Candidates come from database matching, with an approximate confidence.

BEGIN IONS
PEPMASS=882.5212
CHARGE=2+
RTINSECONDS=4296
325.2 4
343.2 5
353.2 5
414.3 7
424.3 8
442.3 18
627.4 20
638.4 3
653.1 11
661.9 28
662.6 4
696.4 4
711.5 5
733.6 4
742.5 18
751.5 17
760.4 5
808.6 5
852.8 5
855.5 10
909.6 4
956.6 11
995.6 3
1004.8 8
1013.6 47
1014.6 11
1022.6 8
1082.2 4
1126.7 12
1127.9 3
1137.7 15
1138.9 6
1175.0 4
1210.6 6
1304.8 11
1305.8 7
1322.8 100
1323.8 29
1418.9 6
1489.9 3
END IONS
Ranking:
- AASLVPVLGTLDPALAQK, probability 99%
Elemental formula: C80H138N20O24
Theoretical neutral mass: 1763.0193 Da
Error: +4.9 ppm
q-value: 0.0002
Protein match: Uncharacterized protein (BAE27_11745, A0A1E7YKJ9)
Position in protein: 256-273
Precursor neutral mass: 1763.028 Da
Ion assignments: {"y6": 627.4, "y7 +D": 742.5, "y8 +L": 855.5, "y9 +T": 956.6, "y10 +G": 1013.6, "y11 +L": 1126.7, "y13 +PV": 1322.8, "y13²⁺": 661.9, "y14²⁺ +V": 711.5, "b4": 343.2, "b5 +V": 442.3, "b7 +PV": 638.4, "b8 +L": 751.5, "b9 +G": 808.6, "b10 +T": 909.6, "b11 +L": 1022.6, "b12 +D": 1137.7, "b15 +PAL": 1418.9, "b16 +A": 1489.9, "y10-H2O": 995.6, "y13-H2O": 1304.8, "y13-H2O²⁺": 653.1, "b4-H2O": 325.2, "b5-H2O": 424.3, "a5": 414.3, "y10 M+1": 1014.6, "y13 M+1": 1323.8}

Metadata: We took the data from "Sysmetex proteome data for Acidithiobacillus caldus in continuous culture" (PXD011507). The sample was obtained from Acidithiobacillus caldus. Experimental condition: strain: DSM 8584; genome: GCF_000175575.2; setting: axenic continuous culture, 38 °C; medium: Mackintosh basal salt medium with 5 mM potassium tetrathionate, pH 2.0. The proteins were cleaved with trypsin. Data were collected with CID fragmentation on LTQ Orbitrap Elite. Fragment m/z values are accurate only to about 0.5.